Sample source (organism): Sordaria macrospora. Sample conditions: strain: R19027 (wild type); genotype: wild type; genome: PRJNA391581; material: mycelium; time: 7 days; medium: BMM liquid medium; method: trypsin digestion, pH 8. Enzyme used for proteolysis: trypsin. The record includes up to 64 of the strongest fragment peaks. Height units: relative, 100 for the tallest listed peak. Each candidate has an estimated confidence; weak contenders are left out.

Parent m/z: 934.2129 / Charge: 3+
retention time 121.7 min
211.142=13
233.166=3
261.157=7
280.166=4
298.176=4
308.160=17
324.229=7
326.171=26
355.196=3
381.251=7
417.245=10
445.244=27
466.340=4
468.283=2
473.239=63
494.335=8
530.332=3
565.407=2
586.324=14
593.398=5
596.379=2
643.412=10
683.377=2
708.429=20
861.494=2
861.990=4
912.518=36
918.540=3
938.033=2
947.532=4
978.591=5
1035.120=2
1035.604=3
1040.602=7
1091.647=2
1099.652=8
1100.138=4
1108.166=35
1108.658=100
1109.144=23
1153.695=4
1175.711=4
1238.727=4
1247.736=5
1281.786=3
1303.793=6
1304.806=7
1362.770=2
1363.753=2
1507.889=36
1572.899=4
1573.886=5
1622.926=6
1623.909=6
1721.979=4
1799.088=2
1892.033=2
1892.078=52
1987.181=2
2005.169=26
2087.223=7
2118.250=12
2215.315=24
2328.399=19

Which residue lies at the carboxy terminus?
K, lysine.

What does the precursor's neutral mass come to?
The value is 2799.617 Da, the product of (m/z − 1.00728) and 3.

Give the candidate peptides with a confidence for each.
{"[Gln->pyro-Glu]-QTIFLPLIGLVDPEKLKPGDLIGVNK": "99%"}

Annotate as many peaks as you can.
261.157: y2+, 417.245: y4+, 530.332: y5+, 643.412: y6+, 912.518: y9+, 1040.602: y10+, 1153.695: y11+, 1281.786: y12+, 1507.889: y14+, 1622.926: y15+, 1721.979: y16+, 861.494: y16++, 1892.078: y18+, 2005.169: y19+, 2118.250: y20+, 2215.315: y21+, 1108.166: y21++, 2328.399: y22+, 326.171: b3+, 473.239: b4+, 586.324: b5+, 683.377: b6+, 938.033: y18-NH3++, 1987.181: y19-H2O+, 1099.652: y21-NH3++, 308.160: b3-H2O+, 298.176: a3+, 445.244: a4+, 211.142: internal-LP, 324.229: internal-LPL, 355.196: internal-PEK, 381.251: internal-PLIG, 468.283: internal-PEKL, 494.335: internal-PLIGL, 593.398: internal-PLIGLV, 596.379: internal-PEKLK, 861.990: y16++ isotope

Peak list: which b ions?
b3, b4, b5 and b6.

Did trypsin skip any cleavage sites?
1, namely after K15.

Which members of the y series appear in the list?
y2, y4, y5, y6, y9, y10, y11, y12, y14, y15, y16, y18, y19, y20, y21 and y22.